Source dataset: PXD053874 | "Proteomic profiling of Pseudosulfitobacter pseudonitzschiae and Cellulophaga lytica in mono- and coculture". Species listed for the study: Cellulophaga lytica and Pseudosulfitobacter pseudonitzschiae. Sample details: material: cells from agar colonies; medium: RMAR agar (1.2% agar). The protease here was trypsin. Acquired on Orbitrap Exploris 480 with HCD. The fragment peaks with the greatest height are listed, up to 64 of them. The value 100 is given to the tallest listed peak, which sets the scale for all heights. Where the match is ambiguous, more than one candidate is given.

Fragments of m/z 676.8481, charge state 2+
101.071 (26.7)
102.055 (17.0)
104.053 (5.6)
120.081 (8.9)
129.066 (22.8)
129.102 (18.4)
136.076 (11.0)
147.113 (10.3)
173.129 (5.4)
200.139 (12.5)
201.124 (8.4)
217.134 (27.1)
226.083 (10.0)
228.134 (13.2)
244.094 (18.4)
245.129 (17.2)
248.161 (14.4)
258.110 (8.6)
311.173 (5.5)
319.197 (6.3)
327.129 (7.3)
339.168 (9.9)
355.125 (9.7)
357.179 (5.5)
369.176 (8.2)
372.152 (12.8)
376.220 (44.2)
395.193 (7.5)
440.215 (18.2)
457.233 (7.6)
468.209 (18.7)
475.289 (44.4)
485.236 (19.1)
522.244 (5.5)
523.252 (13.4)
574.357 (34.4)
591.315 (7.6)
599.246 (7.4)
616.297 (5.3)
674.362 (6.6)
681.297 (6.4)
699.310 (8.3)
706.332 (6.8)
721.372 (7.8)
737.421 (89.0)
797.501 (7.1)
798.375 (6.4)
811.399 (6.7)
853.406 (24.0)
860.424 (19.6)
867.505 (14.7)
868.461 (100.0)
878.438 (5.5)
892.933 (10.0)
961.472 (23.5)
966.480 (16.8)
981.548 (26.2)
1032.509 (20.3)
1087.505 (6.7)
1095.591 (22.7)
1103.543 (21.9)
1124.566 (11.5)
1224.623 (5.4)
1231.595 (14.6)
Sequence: GAENLMYVVGATK
Est. probability: 0.99
Modified residues: none
Mass error: +0.8 ppm
Intensity explained: 62%
Cleavages seen: 11 of 12
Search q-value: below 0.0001
What each peak is: 101.071 a2 | 102.055 imm. E | 104.053 imm. M | 129.066 b2 | 129.102 y1-H2O | 136.076 imm. Y | 147.113 y1 | 200.139 int. NL-CO | 226.083 int. EN-H2O | 228.134 int. NL | 244.094 int. EN | 248.161 y2 | 258.110 b3 | 319.197 y3 | 339.168 int. ENL-H2O | 355.125 b4-NH3 | 357.179 int. ENL | 372.152 b4 | 376.220 y4 | 468.209 b5-NH3 | 475.289 y5 | 485.236 b5 | 574.357 y6 | 599.246 b6-NH3 | 737.421 y7 | 868.461 y8 | 981.548 y9 | 1095.591 y10 | 1224.623 y11